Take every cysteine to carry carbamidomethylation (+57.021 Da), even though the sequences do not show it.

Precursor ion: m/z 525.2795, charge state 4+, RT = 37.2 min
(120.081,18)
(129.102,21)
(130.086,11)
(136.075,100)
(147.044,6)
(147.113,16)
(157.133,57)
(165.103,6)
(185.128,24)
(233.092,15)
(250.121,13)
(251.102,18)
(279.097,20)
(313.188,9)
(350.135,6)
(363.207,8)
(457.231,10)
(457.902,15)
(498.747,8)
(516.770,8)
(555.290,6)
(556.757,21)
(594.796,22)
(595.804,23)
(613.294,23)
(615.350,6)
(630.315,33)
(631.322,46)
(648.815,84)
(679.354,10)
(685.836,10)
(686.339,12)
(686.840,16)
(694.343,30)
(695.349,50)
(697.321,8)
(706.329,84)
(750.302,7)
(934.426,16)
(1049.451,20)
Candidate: FQCRLPGHLLENPNFKK (0.60); or anything else (0.40)
Measured neutral mass: 2097.089 Da
Ion assignments:
(120.081,18) <F immonium>
(129.102,21) <y1-18>
(130.086,11) <y1-17>
(136.075,100) <?>
(147.044,6) <?>
(147.113,16) <y1>
(157.133,57) <?>
(165.103,6) <?>
(185.128,24) <?>
(233.092,15) <?>
(250.121,13) <?>
(251.102,18) <?>
(279.097,20) <?>
(313.188,9) <?>
(350.135,6) <?>
(363.207,8) <?>
(457.231,10) <?>
(457.902,15) <?>
(498.747,8) <b8^2>
(516.770,8) <?>
(555.290,6) <b9^2>
(556.757,21) <?>
(594.796,22) <?>
(595.804,23) <?>
(613.294,23) <?>
(615.350,6) <?>
(630.315,33) <?>
(631.322,46) <?>
(648.815,84) <?>
(679.354,10) <?>
(685.836,10) <?>
(686.339,12) <?>
(686.840,16) <?>
(694.343,30) <?>
(695.349,50) <?>
(697.321,8) <?>
(706.329,84) <?>
(750.302,7) <?>
(934.426,16) <?>
(1049.451,20) <?>

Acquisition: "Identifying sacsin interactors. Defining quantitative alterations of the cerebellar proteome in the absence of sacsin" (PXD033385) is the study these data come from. Species in the dataset: Homo sapiens and Mus musculus. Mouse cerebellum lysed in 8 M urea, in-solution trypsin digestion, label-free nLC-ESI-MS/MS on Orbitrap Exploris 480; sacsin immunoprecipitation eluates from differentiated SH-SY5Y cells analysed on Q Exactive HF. Sample details: strain: C57BL/6; material: cerebellum; genotype: wild type; extract: whole tissue lysate (8 M urea); method: Orbitrap Exploris 480. Enzyme used for proteolysis: trypsin. Dissociation method: HCD.